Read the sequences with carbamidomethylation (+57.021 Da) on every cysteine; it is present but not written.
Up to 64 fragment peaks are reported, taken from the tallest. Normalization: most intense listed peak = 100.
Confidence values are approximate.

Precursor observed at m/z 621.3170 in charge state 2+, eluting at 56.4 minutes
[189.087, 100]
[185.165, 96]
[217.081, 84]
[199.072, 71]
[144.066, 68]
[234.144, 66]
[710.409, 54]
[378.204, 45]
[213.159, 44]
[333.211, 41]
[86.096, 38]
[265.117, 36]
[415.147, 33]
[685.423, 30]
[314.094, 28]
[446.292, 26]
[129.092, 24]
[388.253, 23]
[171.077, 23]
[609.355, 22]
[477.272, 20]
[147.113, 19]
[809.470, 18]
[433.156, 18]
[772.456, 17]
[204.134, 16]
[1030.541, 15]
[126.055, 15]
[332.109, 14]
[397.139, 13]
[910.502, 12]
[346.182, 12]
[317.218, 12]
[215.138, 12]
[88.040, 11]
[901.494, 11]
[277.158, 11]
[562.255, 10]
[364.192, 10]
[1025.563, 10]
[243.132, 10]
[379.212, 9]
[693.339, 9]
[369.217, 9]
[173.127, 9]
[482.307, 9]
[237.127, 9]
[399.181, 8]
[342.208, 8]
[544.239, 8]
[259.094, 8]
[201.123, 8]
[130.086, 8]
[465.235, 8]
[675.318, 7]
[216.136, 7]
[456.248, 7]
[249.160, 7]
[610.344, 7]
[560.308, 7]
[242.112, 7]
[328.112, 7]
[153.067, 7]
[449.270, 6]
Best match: DTDTVTYLVSK [firm, 99%]
PTMs: none
Source protein: Small ribosomal subunit protein bS1 (rpsA, Q8CWR9)
Observed mass: 1240.619 Da
What each peak is: L/I immonium at 86.096, a1 at 88.040, y1-NH3 at 130.086, y1 at 147.113, int TV-CO at 173.127, a2 at 189.087, b2-H2O at 199.072, int TV at 201.123, y2-H2O at 216.136, b2 at 217.081, y2 at 234.144, int TY at 265.117, b3-H2O at 314.094, b3 at 332.109, y3 at 333.211, int TYL at 378.204, b4-H2O at 415.147, b4 at 433.156, y4 at 446.292, int TVTY at 465.235, int VTYL at 477.272, y5 at 609.355, y6 at 710.409, y7 at 809.470, y9 at 1025.563
Probably mixed in: VLEESPSIAIGK, 2+, precursor 621.85. Ions: y2 at 204.134, b2 at 213.159, y3 at 317.218, y4 at 388.253, y7 at 685.423, y8 at 772.456, y9 at 901.494, y10 at 1030.541

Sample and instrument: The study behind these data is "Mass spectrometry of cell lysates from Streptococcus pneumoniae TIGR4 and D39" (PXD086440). Species in the dataset: Streptococcus pneumoniae TIGR4 and Streptococcus pneumoniae D39. Filtered lysates separated on Superdex 75 SEC; fractions 4-5 concentrated (10 kDa cutoff), run on 12% SDS-PAGE, Coomassie-stained bands excised and trypsin-digested; LC-MS/MS on Q Exactive HF. Proteolysis was carried out with trypsin. These spectra were measured on Q Exactive HF.